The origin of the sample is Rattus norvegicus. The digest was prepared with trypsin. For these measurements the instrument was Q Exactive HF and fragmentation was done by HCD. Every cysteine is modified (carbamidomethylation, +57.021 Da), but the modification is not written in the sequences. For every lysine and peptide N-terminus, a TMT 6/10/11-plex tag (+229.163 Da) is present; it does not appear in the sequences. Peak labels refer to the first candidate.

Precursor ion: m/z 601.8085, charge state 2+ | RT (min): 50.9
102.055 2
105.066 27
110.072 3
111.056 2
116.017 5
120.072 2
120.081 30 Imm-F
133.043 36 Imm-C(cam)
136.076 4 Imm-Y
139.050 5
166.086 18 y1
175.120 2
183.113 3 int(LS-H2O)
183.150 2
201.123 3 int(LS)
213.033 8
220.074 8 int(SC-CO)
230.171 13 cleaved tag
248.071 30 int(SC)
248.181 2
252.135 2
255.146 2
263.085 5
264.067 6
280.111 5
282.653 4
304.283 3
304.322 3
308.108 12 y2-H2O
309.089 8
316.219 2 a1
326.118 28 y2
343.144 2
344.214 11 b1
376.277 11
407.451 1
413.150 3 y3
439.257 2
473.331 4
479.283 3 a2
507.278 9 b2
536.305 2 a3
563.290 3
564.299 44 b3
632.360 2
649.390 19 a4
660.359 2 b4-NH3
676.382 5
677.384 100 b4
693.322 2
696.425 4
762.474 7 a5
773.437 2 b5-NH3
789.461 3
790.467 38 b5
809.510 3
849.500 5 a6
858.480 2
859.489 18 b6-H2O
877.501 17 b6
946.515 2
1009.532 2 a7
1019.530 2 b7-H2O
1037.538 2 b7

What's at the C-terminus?
F, phenylalanine.

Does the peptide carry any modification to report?
No modifications to list.

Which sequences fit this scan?
* NYGLLSCF - high